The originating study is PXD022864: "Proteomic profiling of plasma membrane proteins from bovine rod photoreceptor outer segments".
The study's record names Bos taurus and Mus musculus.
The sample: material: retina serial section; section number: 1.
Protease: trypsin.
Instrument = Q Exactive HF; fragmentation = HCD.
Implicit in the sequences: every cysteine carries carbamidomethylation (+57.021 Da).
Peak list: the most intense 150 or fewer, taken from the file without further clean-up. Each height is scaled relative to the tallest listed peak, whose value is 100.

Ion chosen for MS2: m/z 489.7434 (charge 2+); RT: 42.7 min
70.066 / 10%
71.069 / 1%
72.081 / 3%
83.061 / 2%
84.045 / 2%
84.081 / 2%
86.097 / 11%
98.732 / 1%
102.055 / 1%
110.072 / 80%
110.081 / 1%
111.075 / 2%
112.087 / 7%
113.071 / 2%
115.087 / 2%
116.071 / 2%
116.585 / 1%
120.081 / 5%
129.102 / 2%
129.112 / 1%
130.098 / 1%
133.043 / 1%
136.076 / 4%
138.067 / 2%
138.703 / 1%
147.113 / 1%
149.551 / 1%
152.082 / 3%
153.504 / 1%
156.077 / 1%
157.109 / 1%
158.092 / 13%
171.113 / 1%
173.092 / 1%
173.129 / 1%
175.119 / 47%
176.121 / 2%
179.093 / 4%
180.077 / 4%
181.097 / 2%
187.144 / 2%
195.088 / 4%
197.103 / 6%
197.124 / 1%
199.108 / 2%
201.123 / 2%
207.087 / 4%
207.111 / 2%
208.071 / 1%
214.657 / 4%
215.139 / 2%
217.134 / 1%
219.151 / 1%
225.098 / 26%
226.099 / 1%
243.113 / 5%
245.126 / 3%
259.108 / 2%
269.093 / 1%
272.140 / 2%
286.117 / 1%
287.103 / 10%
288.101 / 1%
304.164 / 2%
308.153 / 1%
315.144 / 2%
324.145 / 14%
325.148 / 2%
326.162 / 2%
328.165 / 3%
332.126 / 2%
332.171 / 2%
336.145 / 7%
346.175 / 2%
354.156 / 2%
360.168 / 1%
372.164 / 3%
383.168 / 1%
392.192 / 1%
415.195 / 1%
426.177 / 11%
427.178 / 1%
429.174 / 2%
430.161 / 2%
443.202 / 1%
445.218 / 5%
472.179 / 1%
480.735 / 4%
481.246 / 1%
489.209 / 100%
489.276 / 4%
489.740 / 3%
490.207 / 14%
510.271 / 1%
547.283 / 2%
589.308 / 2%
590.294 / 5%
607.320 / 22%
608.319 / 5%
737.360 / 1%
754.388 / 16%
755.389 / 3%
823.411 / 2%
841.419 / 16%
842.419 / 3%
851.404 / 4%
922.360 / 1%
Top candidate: HSFPTFSR - 0.99
Modifications: none
Elemental formula: C45H63N13O12
Calculated monoisotopic mass: 977.4719 Da
Backbone bonds with an ion: 5 of 7
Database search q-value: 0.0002
Source protein: Retinal guanylyl cyclase 2 (Gucy2f, Q5SDA5)
Location: 160-167
Protein's organism: Mus musculus
Order not shown by the fragments: T5-S7
Matched peaks:
70.066	Imm-P
71.069	Imm-P isotope
110.072	Imm-H
111.075	Imm-H isotope
112.087	Imm-R-NH3
120.081	Imm-F
129.112	Imm-R
157.109	y1-H2O
158.092	y1-NH3
171.113	int. PT-CO
175.119	y1
176.121	y1 isotope
181.097	int. PT-H2O
197.103	a2
199.108	int. PT
207.087	b2-H2O
225.098	b2
226.099	b2 isotope
245.126	y2-NH3
304.164	y5 2+
328.165	int. FPT-H2O
346.175	int. FPT
354.156	b3-H2O
372.164	b3
392.192	y3-NH3
480.735	p-H2O 2+
489.740	p 2+
510.271	y4
589.308	y5-H2O
590.294	y5-NH3
607.320	y5
608.319	y5 isotope
737.360	y6-NH3
754.388	y6
755.389	y6 isotope
823.411	y7-H2O
841.419	y7
842.419	y7 isotope